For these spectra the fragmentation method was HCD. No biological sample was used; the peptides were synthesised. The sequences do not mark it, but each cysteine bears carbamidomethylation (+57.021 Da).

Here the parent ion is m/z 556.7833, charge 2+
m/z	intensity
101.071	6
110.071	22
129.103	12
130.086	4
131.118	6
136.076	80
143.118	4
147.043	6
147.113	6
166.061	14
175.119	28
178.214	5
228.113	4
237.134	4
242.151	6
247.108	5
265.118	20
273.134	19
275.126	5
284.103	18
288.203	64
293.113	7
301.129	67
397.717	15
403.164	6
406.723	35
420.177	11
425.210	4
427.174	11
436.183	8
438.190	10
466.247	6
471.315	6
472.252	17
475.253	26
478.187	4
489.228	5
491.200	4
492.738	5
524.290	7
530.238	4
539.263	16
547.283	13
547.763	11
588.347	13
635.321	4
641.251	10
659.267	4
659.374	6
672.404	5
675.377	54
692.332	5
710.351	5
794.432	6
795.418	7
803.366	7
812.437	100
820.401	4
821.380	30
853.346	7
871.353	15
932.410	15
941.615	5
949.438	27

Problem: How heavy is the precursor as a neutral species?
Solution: Computed: 1111.552 Da. Method: (m/z − 1.00728) × 2.

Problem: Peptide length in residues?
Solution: Number of residues: 9.

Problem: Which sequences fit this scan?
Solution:
* YHHSSLVNR	very strong

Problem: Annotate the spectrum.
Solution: 110.071 = imm H | 136.076 = imm Y | 175.119 = y1+ | 273.134 = a2+ | 275.126 = int. HH | 301.129 = b2+ | 397.717 = y7-H2O++ | 406.723 = y7++ | 420.177 = b3-H2O+ | 438.190 = b3+ | 466.247 = y8-H2O++ | 475.253 = y8++ | 588.347 = y5+ | 675.377 = y6+ | 794.432 = y7-H2O+ | 795.418 = y7-NH3+ | 812.437 = y7+